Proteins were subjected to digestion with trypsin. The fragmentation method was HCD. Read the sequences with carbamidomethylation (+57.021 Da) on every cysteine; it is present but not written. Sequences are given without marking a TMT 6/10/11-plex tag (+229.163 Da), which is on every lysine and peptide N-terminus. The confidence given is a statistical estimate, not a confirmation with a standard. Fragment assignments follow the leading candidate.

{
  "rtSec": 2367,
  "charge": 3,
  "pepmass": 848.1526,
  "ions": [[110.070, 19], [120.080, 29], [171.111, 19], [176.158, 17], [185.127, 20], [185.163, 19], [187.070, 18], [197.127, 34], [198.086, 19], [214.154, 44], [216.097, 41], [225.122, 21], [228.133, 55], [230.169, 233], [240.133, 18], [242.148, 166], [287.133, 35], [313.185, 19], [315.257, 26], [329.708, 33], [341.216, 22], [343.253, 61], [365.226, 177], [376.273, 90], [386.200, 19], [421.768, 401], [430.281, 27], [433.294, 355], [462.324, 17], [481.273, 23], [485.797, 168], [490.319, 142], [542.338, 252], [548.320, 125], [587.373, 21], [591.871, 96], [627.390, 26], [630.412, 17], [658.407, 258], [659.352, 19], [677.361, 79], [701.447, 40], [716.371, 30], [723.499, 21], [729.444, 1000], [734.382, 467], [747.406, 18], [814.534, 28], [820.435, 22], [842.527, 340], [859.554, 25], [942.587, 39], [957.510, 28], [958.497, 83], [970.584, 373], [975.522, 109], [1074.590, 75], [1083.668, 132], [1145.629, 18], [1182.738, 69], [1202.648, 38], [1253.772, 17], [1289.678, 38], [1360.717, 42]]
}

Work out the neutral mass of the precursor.
Mass (neutral) 2541.436 Da, computed as (m/z − 1.00728) × 3.

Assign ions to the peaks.
729.444 -> b5, 734.382 -> y5, 970.584 -> b7, 433.294 -> y2, 842.527 -> b6, 658.407 -> b4, 230.169 -> tag ion, 242.148 -> LQ internal, 490.319 -> b2, 1083.668 -> b8, 548.320 -> y3, 975.522 -> y7, 376.273 -> y1, 958.497 -> y7-NH3, 677.361 -> y4, 1074.590 -> y8, 1182.738 -> b9, 343.253 -> b1, 228.133 -> VQ internal, 214.154 -> LQ-CO internal, 1360.717 -> y12, 216.097 -> ASG internal, 701.447 -> a5, 942.587 -> a7, 1289.678 -> y11, 1202.648 -> y10, 287.133 -> ASGA internal, 716.371 -> y5-H2O, 120.080 -> Imm-F, 814.534 -> a6, 957.510 -> y7-H2O, 315.257 -> a1, 481.273 -> PAALQ internal, 341.216 -> QLV internal, 587.373 -> b3, 185.127 -> AL internal, 659.352 -> y4-H2O, 171.111 -> VA internal, 313.185 -> ALQ internal, 198.086 -> ASG-H2O internal, 1145.629 -> y9, 187.070 -> GE internal, 240.133 -> PAA internal, 462.324 -> a2, 630.412 -> a4, 1253.772 -> b10

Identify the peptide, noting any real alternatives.
IFPAALQLVASGAVQLGEDGK (near certain)

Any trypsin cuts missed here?
There are none.

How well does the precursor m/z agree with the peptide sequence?
A theoretical m/z of 848.1597 puts the error at -8.4 ppm.

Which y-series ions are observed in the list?
y1, y2, y3, y4, y5, y7, y8, y9, y10, y11 and y12.